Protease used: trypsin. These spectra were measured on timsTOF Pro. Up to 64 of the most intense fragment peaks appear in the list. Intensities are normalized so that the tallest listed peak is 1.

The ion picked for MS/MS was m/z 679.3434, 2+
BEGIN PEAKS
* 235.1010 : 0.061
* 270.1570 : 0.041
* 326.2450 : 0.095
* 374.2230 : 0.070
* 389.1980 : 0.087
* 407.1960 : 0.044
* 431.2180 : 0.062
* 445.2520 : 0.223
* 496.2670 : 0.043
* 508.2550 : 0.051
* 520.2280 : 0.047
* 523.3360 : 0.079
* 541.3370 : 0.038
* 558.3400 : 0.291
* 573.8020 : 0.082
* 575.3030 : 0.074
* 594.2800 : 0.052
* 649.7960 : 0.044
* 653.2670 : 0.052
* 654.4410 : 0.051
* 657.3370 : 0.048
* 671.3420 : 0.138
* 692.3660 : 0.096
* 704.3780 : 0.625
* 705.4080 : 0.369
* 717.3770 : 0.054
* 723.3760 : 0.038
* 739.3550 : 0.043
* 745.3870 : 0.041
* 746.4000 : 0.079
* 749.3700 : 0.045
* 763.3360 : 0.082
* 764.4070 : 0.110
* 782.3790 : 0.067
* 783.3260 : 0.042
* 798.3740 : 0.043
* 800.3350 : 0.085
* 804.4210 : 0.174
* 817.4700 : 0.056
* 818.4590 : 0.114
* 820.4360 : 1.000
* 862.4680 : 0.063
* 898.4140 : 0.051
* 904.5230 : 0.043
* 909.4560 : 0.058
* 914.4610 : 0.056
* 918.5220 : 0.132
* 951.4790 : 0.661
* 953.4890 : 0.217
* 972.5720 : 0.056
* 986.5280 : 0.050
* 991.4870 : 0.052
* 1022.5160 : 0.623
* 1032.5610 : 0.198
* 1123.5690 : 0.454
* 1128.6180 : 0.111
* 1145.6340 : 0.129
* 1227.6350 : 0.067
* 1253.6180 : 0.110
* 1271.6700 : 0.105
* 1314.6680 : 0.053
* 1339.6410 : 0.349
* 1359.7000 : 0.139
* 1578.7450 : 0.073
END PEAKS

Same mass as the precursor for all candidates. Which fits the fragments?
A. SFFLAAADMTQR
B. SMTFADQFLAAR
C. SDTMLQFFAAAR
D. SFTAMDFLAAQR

The answer is D.

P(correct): 0.90
Explained peaks:
820.4360  y7
951.4790  y8
1022.5160  y9
1123.5690  y10
705.4080  y6
558.3400  y5
445.2520  y4
1253.6180  y11-NH3
800.3350  b7
653.2670  b6
520.2280  b5-H2O
407.1960  b4